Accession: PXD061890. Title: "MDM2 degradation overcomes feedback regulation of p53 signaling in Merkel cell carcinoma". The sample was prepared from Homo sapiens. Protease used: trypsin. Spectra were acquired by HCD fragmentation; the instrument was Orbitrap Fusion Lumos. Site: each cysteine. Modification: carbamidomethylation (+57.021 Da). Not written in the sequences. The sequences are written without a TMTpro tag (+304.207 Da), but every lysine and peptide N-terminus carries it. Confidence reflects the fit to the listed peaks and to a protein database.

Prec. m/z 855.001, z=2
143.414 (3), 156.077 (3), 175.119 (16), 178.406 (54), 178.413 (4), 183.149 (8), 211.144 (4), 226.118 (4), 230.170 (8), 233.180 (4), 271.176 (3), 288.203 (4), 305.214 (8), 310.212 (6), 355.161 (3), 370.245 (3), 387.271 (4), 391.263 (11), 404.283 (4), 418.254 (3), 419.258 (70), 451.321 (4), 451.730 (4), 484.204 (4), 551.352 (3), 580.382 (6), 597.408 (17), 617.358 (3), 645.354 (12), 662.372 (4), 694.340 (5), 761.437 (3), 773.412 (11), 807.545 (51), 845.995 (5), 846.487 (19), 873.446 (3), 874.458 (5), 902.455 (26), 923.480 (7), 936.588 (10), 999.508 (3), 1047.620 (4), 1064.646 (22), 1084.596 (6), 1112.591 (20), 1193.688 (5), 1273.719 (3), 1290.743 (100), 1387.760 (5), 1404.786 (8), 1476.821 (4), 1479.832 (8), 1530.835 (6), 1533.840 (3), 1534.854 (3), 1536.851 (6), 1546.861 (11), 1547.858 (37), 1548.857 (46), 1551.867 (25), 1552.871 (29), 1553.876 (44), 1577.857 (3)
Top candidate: NPEQEPIPIVLR [99%]
Mods: only the fixed ones; Calculated mass: 1707.9844 Da; Intensity explained: 58%; Backbone bonds with an ion: 10 of 11; Protein: Rho GTPase-activating protein 1 (ARHGAP1, Q07960); Measured neutral mass: 1707.987 Da; Stretches of unproven order: P8-I9
Fragment matches: y11 1290.743; b1 419.258; y7 807.545; b5 902.455; y9 1064.646; b7 1112.591; p-NH3++ 846.487; y5 597.408; y1 175.119; b3 645.354; a1 391.263; b4 773.412; y8 936.588; whole tag 305.214; int. PI-CO 183.149; int. PIV 310.212; y5-NH3 580.382; a7 1084.596; p-H2O++ 845.995; y10 1193.688; a5 874.458; int. PEQEPI 694.340; int. PEQE 484.204; y3 387.271; int. PI 211.144; y9-NH3 1047.620; y2 288.203; b6 999.508; int. PEQ 355.161; a3 617.358; y3-NH3 370.245; y2-NH3 271.176; y11-NH3 1273.719